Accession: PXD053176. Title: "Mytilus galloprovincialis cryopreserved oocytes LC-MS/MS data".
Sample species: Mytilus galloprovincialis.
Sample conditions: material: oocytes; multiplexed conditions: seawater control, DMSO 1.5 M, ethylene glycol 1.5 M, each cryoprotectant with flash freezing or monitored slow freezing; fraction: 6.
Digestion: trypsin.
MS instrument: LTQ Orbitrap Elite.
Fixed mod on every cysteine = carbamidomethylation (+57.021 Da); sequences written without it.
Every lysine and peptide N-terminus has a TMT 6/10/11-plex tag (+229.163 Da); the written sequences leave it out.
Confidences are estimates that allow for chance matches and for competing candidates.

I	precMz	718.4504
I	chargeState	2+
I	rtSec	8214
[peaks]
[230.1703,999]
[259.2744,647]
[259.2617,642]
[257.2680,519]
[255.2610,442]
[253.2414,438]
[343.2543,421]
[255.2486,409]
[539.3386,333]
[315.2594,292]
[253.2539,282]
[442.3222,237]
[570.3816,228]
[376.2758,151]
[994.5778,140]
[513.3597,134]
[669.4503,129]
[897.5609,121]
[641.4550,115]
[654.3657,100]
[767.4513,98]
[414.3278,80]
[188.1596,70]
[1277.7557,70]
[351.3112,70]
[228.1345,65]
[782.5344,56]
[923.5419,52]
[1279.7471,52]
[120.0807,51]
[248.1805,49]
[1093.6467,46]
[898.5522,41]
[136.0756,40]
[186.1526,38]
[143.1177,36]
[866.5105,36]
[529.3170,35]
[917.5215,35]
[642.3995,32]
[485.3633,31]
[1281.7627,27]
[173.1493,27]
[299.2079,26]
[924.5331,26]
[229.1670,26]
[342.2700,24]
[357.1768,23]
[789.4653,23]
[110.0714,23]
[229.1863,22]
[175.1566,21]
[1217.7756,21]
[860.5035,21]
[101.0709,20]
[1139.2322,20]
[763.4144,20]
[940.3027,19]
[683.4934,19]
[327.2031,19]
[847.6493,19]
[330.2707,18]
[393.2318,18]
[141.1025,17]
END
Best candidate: LVAGVLDYK (confidence 99%)
Modifications: only the fixed ones; Elemental formula: C62[13C]8H116N12[15N]2O17; Monoisotopic mass: 1434.8852 Da; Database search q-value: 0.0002; Protein match: Carnitine O-acetyltransferase (MGAL_10B052664, A0A8B6DJD2); Position in protein: 141-149; Species: Mytilus galloprovincialis; Observed mass: 1434.886 Da; Order taken from the database: none
Fragment annotation: 136.0756 -> immonium Y; 228.1345 -> internal-VAG; 230.1703 -> intact tag; 315.2594 -> a1; 327.2031 -> internal-VAGV; 343.2543 -> b1; 376.2758 -> y1; 414.3278 -> a2; 442.3222 -> b2; 485.3633 -> a3; 513.3597 -> b3; 539.3386 -> y2; 570.3816 -> b4; 641.4550 -> a5; 654.3657 -> y3; 669.4503 -> b5; 767.4513 -> y4; 782.5344 -> b6; 866.5105 -> y5; 897.5609 -> b7; 923.5419 -> y6; 994.5778 -> y7; 1093.6467 -> y8